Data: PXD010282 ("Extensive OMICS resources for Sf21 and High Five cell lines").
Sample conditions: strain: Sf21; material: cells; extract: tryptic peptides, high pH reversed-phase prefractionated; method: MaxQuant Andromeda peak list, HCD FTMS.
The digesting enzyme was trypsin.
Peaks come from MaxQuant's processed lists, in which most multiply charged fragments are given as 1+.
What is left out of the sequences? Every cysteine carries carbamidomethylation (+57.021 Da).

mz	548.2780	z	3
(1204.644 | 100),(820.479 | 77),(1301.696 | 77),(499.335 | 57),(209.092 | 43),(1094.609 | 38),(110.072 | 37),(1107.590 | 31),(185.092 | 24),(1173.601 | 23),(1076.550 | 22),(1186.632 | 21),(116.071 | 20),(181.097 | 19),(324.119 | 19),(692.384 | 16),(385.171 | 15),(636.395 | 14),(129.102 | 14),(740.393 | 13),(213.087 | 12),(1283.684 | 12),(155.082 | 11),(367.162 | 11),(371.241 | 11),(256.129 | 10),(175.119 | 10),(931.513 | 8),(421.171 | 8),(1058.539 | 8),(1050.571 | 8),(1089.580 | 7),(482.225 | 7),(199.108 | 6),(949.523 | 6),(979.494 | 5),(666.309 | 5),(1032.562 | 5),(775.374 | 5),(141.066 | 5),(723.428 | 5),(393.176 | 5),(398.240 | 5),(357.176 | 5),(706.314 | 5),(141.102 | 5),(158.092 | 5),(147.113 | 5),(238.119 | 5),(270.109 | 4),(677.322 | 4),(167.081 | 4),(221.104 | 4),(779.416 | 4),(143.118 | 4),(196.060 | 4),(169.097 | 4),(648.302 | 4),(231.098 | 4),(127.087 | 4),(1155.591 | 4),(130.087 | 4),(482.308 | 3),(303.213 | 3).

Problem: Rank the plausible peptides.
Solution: EPDPPGTEPSHPVRK
Certainty: very high
Runners-up: none

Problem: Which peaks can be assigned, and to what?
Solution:
147.113,y1
303.213,y2
499.335,y4
636.395,y5
723.428,y6
820.479,y7
949.523,y8
1050.571,y9
1107.590,y10
1204.644,y11
1301.696,y12
129.102,y1-H2O
130.087,y1-NH3
482.308,y4-NH3
931.513,y8-H2O
1032.562,y9-H2O
1089.580,y10-H2O
1186.632,y11-H2O
1283.684,y12-H2O
209.092,b2-H2O
324.119,b3-H2O
421.171,b4-H2O
199.108,a2
127.087,internal-PG-CO
155.082,internal-PG
167.081,internal-PS-H2O
185.092,internal-PS
213.087,internal-PD
231.098,internal-TE
238.119,internal-PGT-H2O
256.129,internal-PGT
367.162,internal-DPPG
385.171,internal-PGTE
482.225,internal-PPGTE
110.072,imm H

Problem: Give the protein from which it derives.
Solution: SFRICE_016652 (SFRICE_016652, A0A2H1WB18, Spodoptera frugiperda), residues 859 to 873 (not unique: other genes encoding it, 2).